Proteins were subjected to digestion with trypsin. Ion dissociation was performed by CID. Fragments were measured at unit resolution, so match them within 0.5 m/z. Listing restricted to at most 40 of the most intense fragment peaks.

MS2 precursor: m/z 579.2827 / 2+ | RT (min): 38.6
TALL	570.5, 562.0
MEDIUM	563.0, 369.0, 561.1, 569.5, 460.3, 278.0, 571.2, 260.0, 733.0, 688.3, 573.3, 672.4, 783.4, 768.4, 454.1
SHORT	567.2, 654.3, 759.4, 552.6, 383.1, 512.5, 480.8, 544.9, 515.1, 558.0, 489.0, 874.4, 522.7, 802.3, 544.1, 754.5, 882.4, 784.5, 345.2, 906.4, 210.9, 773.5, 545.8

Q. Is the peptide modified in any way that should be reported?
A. None to report.

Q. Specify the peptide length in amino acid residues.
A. Its length is 11 residues.

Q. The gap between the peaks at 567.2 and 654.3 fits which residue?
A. The spacing of 87.1 matches serine (S), whose residue mass is 87.0.

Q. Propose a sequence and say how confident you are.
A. AGFVESYASAR, 0.99

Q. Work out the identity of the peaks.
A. precursor-H2O++ 570.5, precursor-NH3++ 571.2, b6-H2O 573.3, y7 783.4, y5 567.2, y6 654.3, b7 754.5, y8 882.4, y7 13C 784.5

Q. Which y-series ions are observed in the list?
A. y5, y6, y7 and y8.

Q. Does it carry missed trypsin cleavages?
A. No missed cleavages.

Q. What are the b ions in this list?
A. b7.

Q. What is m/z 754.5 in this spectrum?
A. Ion b7 is the peak at m/z 754.5: the first 7 residues (AGFVESY), charge 1+.